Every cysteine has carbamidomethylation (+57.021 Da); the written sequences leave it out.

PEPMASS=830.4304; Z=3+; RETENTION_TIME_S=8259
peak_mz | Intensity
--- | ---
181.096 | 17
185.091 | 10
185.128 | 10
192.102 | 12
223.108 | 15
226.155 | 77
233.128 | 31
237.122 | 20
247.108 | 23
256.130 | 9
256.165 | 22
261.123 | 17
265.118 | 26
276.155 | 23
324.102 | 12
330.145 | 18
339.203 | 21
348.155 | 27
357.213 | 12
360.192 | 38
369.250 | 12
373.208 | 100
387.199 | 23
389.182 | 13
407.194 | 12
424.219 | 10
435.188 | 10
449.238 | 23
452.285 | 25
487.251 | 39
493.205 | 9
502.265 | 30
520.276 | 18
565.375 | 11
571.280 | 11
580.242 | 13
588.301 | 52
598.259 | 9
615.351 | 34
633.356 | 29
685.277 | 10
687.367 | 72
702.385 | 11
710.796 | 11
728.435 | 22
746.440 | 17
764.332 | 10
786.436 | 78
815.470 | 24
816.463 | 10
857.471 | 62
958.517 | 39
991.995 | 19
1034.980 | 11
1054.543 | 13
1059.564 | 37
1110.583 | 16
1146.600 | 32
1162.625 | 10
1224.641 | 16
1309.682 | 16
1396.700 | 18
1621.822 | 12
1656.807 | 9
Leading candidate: YTIAALLSPYSYSTTAVVTNPKE 99%
Calculated mass: 2488.2737 Da | Protein's organism: Homo sapiens | Order not shown by the fragments: Y1-T2, I3-A4, P9-Y10, S11-Y12, K22-E23
Peaks accounted for: 185.091 is SP internal; 185.128 is IA internal; 226.155 is PK internal; 233.128 is PY-CO internal; 237.122 is a2+; 247.108 is b2-H2O+; 256.165 is IAA internal; 261.123 is PY internal; 265.118 is b2+; 276.155 is y2+; 330.145 is SPY-H2O internal; 348.155 is SPY internal; 357.213 is TIAA internal; 360.192 is b3-H2O+; 369.250 is IAAL internal; 373.208 is y3+; 435.188 is SPYS internal; 449.238 is b4+; 487.251 is y4+; 502.265 is b5-H2O+; 520.276 is b5+; 588.301 is y5+; 615.351 is b6-H2O+; 633.356 is b6+; 687.367 is y6+; 728.435 is b7-H2O+; 746.440 is b7+; 786.436 is y7+; 815.470 is b8-H2O+; 857.471 is y8+; 958.517 is y9+; 1059.564 is y10+; 1146.600 is y11+; 1162.625 is b11-H2O+; 1396.700 is y13+; 1656.807 is y15+

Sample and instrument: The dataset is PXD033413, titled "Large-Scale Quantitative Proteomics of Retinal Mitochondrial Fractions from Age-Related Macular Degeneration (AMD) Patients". Derived from Homo sapiens. Conditions of this sample: material: retinal pigment epithelium, organelle-enriched fraction; clinical group: no AMD (Minnesota Grading System stage 1). The protease used was trypsin. The data come from Orbitrap Fusion Lumos.